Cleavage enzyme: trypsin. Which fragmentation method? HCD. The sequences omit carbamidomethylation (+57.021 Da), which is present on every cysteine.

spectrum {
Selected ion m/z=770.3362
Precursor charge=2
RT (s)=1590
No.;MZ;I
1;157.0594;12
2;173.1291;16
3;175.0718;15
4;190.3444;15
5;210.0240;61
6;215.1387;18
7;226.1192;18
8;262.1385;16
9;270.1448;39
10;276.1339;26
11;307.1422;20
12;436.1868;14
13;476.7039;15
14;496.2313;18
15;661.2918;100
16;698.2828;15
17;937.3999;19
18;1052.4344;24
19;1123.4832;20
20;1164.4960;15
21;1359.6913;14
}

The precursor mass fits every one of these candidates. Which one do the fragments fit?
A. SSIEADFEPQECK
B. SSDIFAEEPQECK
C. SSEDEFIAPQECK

Option: A; peptide: SSIEADFEPQECK. In terms of matched b and y ions, the counts are 7 for A, 4 for B and 4 for C.

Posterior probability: 99%
Assigned peaks:
157.0594  b2-H2O+
175.0718  b2+
226.1192  int(PQ)
270.1448  b3-H2O+
307.1422  y2+
436.1868  y3+
661.2918  y5+
937.3999  y7+
1052.4344  y8+
1123.4832  y9+